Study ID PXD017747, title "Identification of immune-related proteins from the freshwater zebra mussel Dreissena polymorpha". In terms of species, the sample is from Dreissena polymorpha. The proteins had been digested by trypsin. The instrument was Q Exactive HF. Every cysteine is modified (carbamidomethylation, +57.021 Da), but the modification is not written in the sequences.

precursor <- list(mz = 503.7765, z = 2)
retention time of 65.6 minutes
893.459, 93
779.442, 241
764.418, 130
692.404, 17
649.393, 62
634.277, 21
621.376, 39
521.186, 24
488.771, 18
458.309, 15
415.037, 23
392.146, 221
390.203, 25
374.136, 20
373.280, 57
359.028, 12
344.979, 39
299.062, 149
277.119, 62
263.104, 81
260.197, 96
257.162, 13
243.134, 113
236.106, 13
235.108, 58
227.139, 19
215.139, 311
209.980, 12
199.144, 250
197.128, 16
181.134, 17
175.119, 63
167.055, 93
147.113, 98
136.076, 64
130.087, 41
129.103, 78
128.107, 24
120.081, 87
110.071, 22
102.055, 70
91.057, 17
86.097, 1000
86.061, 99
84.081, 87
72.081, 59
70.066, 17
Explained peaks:
147.113: y1 +K
260.197: y2 +L
373.280: y3 +L
649.393: y5 +FE
764.418: y6 +D
893.459: y7 +E
243.134: b2 +LE
634.277: b5 +DFE
129.103: y1-18
130.087: y1-17
215.139: a2
235.108: internal DF-28
263.104: internal DF
277.119: internal FE
374.136: internal EDF-18
390.203: internal FEL
392.146: internal EDF
521.186: internal EDFE
84.081: immonium K-17
86.097: immonium L/I
102.055: immonium E
120.081: immonium F
Peptide call: LEDFELLK
Confidence in the match: confident
Formula: C47H75N9O15 | Monoisotopic mass: 1005.5383 Da | Precursor mass error: +0.2 ppm | Share of listed intensity explained: 68% | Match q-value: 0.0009 | From protein: Uncharacterized protein (DPMN_095519, A0A9D4L7J0) | Location: 190-197 | Neutral mass: 1005.538 Da | Order taken from the database: F4-E5